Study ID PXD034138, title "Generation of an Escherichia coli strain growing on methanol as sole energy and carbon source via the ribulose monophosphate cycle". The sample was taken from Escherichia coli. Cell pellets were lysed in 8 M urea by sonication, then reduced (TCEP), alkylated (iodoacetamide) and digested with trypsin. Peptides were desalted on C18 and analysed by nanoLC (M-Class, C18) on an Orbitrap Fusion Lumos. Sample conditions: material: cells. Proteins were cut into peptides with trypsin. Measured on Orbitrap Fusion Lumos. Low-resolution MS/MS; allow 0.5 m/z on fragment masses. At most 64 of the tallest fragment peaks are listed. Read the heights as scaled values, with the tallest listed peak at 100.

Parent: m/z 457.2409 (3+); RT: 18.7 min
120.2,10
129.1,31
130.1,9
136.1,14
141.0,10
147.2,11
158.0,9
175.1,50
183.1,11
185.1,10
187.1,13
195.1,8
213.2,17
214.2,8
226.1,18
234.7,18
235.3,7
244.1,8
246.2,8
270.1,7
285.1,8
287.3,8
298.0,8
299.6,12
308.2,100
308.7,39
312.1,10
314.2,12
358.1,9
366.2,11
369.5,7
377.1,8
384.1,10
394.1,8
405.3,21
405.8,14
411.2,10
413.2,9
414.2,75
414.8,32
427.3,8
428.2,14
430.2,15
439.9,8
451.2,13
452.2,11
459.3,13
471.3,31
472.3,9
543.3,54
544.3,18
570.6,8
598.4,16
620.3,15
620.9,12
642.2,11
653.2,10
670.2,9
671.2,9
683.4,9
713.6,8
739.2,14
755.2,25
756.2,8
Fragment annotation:
| m/z | ion |
|---|---|
| 120.2 | Imm-F |
| 158.0 | y1-NH3 |
| 175.1 | y1 |
| 187.1 | a2 |
| 308.2 | y4++ |
| 411.2 | b4-NH3 |
| 414.2 | y6++ |
| 428.2 | b4 |
| 543.3 | b5 |
| 544.3 | b5 M+1 |
| 598.4 | b10++ or y4-NH3 |
| 755.2 | b7 |
| 756.2 | b7 M+1 |
Hits:
  LTGRDPDFHRR 99%
Modified residues: none | Formula: C58H92N22O17 | Error: -0.2 ppm | Intensity explained: 39% | Source protein: Catalase HPII (katE, P21179) | Protein positions: 310-320 | Species: Escherichia coli | Residues the ladder does not order: L1-R4, P6-D7, F8-R10